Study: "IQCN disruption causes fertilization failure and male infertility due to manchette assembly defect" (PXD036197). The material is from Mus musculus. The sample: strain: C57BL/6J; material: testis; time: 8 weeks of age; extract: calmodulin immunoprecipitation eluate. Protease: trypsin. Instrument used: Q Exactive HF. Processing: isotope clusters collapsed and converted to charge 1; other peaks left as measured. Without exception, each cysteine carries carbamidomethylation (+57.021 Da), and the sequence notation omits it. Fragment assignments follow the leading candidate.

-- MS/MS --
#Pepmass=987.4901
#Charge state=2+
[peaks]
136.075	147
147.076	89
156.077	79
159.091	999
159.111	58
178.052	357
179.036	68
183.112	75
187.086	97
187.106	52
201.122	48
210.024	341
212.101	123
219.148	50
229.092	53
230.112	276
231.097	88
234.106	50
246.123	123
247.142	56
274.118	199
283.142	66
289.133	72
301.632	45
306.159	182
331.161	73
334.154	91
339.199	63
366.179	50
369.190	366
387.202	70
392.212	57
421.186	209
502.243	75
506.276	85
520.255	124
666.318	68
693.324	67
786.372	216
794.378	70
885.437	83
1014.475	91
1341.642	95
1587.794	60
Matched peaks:
* 159.091 = Imm-W
* 369.190 = b3-H2O
* 230.112 = y2-H2O
* 786.372 = y7
* 421.186 = internal SWF
* 274.118 = internal SW
* 306.159 = internal WF-CO
* 520.255 = internal SWFV
* 246.123 = internal SW-CO
* 1341.642 = y12
* 1014.475 = y9
* 334.154 = internal WF
* 231.097 = y2-NH3
* 885.437 = y8
* 183.112 = b2-H2O
* 331.161 = y3-H2O
* 387.202 = b3
* 794.378 = y14^2+
* 1587.794 = y14
* 247.142 = internal FV
* 229.092 = internal NN
* 366.179 = internal EVH
* 219.148 = internal FV-CO
* 201.122 = b2
Possible identities:
* ISWFVNNVEVHTAQTQT 90%
Molecular formula: C88H132N24O28 | Theoretical neutral mass: 1972.9643 Da | Precursor error: +0.7 ppm | Intensity explained: 65% | Bonds covered: 6 of 16 | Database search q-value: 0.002 | Precursor neutral mass: 1972.966 Da